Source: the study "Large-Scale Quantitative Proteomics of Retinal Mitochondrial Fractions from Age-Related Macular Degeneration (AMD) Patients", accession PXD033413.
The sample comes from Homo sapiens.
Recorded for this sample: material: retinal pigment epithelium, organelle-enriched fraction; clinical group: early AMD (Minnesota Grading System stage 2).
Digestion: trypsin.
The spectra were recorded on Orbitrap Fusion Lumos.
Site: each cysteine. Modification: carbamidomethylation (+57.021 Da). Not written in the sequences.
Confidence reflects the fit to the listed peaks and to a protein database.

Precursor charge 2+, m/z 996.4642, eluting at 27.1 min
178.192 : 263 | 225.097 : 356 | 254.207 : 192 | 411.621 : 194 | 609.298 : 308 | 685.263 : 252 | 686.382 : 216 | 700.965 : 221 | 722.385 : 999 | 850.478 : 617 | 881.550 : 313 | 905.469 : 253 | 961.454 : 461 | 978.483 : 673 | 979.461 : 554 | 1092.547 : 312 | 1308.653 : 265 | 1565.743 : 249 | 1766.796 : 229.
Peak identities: 225.10 -> b2; 685.26 -> b6; 686.38 -> y6; 961.45 -> y8-NH3; 978.48 -> y8; 1092.55 -> y9; 1565.74 -> y13
Ranked matches:
#1 SHMAEESKNEYAAQLQR 0.90
PTMs: none
Theoretical neutral mass: 1990.9167 Da
Share of listed intensity explained: 36%
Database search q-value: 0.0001
Protein match: Cdc42-interacting protein 4 (TRIP10, Q15642)
Protein positions: 180-196
Residues whose order the peaks leave open: S1-H2, M3-A4, S7-K8, E10-Y11, A12-R17